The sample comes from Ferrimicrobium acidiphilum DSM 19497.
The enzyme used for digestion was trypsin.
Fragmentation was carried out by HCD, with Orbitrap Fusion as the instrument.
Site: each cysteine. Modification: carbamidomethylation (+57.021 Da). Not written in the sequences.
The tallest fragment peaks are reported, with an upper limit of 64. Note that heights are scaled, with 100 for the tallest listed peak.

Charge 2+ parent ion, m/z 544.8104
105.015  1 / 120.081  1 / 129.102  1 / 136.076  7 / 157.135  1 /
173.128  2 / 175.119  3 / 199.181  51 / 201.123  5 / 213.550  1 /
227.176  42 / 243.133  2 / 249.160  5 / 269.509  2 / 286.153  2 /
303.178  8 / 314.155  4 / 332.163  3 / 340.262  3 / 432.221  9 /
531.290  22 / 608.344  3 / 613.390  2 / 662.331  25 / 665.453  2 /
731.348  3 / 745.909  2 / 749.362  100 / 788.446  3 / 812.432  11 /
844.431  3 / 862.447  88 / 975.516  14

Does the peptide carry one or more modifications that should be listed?
None to report.

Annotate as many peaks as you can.
175.12 [y1 +R], 303.18 [y3 +AG], 432.22 [y4 +E], 531.29 [y5 +V], 662.33 [y6 +M], 749.36 [y7 +S], 862.45 [y8 +I], 227.18 [b2 +LL], 340.26 [b3 +I], 286.15 [y3-17], 731.35 [y7-18], 844.43 [y8-18], 199.18 [a2], 173.13 [internal IS-28], 201.12 [internal IS], 314.16 [internal ISM-18], 332.16 [internal ISM]

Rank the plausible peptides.
1. LLISMVEAGR, firm, 99%

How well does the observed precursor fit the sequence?
m/z calculated: 544.8103. Resulting error: +0.3 ppm.

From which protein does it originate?
3-hydroxybutyryl-CoA dehydrogenase (fadB23, A0A0D8FX34), residues 246 to 255.